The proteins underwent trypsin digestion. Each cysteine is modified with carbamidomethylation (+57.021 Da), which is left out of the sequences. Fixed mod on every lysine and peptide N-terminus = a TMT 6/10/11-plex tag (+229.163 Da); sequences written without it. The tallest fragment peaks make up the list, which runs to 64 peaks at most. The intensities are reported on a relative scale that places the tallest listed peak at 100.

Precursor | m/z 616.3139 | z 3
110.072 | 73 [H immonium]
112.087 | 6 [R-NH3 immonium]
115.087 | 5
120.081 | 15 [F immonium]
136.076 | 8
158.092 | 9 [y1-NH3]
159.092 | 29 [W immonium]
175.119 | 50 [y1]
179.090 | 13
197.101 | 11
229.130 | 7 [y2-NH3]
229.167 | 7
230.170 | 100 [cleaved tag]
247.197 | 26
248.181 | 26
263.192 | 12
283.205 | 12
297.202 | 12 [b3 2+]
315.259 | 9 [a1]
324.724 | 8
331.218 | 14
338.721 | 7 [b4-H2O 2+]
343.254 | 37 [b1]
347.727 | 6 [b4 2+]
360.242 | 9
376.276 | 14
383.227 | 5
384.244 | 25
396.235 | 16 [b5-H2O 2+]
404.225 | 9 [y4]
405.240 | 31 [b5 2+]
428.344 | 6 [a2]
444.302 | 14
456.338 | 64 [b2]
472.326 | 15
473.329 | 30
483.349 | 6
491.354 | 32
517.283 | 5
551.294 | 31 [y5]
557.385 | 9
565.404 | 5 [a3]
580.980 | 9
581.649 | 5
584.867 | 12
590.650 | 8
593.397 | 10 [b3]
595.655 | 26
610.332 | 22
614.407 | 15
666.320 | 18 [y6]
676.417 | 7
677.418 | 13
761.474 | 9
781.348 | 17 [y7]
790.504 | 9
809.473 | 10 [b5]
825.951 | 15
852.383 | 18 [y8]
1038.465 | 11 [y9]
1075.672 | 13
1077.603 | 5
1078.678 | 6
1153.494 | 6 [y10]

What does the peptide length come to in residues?
14 residues.

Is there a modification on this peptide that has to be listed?
No modifications to list.

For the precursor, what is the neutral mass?
1845.920 Da, from (m/z − 1.00728) × 3.

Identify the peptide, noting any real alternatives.
LLHTDWADDFSAAR
Estimated probability: 99%
Close rivals: none close